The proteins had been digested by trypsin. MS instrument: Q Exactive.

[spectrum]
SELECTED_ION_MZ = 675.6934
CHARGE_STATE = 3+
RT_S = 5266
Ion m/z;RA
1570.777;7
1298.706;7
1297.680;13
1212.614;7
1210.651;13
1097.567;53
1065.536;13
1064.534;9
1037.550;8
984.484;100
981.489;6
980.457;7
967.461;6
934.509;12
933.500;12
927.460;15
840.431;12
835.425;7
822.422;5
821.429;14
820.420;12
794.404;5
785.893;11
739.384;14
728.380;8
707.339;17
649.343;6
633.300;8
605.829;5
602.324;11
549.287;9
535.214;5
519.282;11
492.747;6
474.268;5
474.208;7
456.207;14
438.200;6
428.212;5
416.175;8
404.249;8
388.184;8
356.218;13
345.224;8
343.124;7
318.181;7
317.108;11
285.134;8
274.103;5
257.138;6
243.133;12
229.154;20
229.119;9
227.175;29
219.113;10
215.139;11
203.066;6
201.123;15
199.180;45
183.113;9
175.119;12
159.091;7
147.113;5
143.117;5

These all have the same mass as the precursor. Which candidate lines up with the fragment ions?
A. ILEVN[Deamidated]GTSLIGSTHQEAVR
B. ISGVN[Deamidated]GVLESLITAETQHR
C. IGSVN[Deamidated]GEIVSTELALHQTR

ILEVN[Deamidated]GTSLIGSTHQEAVR (A). Number of matched b and y ions: 21 for A, 2 for B and 1 for C.

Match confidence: high, 95%
Annotated peaks: 984.48 = y9, 1097.57 = y10, 199.18 = a2, 227.18 = b2, 201.12 = internal SL, 927.46 = y8, 739.38 = y6, 1297.68 = y12, 1210.65 = y11, 356.22 = b3, 840.43 = y7, 243.13 = internal LE, 175.12 = y1, 785.89 = y15^2, 602.32 = y5, 215.14 = internal LE-28, 229.12 = internal EV, 183.11 = internal SL-18, 549.29 = y10^2, 345.22 = y3, 728.38 = b7, 1570.78 = y15, 835.43 = y16^2, 492.75 = y9^2, 967.46 = y9-17, 649.34 = y12^2, 428.21 = internal QEAV, 822.42 = y7-18, 605.83 = y11^2, 274.10 = internal N[Deamidated]GT, 474.27 = y4